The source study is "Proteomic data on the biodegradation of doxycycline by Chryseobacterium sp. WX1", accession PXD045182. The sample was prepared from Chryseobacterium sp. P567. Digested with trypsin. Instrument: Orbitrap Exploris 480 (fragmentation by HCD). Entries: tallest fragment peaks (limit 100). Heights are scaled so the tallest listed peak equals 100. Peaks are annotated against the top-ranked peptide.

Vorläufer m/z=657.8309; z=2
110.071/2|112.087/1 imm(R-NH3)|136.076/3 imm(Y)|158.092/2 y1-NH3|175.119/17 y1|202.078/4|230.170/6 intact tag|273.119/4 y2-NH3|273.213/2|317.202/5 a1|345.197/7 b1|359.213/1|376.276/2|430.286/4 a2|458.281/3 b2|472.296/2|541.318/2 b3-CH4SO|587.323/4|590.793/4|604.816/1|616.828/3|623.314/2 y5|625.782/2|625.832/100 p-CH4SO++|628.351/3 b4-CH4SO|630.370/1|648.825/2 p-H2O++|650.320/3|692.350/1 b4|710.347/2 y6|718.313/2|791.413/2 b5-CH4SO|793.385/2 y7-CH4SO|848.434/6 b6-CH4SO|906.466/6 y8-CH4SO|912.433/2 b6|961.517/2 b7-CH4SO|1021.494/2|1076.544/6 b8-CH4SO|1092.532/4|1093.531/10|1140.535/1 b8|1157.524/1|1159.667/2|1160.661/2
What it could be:
- [TMT6plex]-DLM[Oxidation]SYGIDR, 50%
- [TMT6plex]-DIM[Oxidation]SYGIDR, 50%
I/L variants: identical fragment masses.
Precursor neutral mass: 1313.647 Da